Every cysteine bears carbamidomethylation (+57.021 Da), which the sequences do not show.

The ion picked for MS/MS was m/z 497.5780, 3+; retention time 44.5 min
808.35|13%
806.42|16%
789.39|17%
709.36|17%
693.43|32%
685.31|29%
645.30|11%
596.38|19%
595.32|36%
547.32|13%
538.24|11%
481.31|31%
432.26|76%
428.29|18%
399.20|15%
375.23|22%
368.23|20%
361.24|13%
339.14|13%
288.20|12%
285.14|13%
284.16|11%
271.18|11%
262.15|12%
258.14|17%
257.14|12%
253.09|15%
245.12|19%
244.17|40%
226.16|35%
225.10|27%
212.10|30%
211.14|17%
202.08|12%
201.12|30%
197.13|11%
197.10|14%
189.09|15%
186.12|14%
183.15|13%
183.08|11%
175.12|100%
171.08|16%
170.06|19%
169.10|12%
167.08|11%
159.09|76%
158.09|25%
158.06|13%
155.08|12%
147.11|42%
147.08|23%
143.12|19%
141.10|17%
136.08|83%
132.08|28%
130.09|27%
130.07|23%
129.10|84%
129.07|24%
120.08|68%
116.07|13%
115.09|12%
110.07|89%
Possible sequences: {"AQSHNFPNYGLSR": "99%"}
Chemical formula: C65H95N21O20
Precursor error: +4.0 ppm
Stretches of unproven order: A1-N5
Annotated peaks:
y1 175.12
imm H 110.07
imm Y 136.08
y4 432.26
imm F 120.08
y5 595.32
b6 685.31
y1-17 158.09
y3 375.23
y2-17 245.12
y6 709.36
int. GLS 258.14
y7-17 789.39
y7 806.42
int. SHN 339.14
y2 262.15
b5 538.24
b2-17 183.08

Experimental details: Species of origin: Mus musculus. Proteomic comparison of isolated lung alveolar type 2 cells from postnatal day 21 mice. Mice carry the surfactant protein C I73T knock-in mutation, with or without AT2-specific Emc3 deletion, and are compared with controls. The aim is to see how Emc3 loss changes the proteome altered by the mutation. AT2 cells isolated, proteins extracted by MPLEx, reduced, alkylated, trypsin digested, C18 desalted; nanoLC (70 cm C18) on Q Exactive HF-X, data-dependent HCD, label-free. The proteins had been digested by trypsin. The method of fragmentation was HCD.